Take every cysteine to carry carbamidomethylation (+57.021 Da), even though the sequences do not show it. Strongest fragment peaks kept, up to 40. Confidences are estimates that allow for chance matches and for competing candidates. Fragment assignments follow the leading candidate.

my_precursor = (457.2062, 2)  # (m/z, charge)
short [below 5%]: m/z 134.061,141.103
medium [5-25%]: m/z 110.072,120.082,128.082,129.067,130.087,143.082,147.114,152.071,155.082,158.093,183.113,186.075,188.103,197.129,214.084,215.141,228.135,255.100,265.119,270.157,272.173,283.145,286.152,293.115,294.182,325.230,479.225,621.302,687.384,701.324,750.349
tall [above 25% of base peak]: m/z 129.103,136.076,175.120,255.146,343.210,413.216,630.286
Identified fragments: 147.11 y1, 479.23 y3, 621.30 y5, 750.35 y6, 293.12 b2, 129.10 y1-H2O, 130.09 y1-NH3, 265.12 a2, 136.08 imm. Y
Top candidate: YEAANW[+31.9898]K
Posterior probability: 0.70
Observed mass: 912.398 Da

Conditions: Sampled organism(s): Homo sapiens. Digestion: trypsin. The instrument in this experiment was Q Exactive; ions were fragmented by HCD.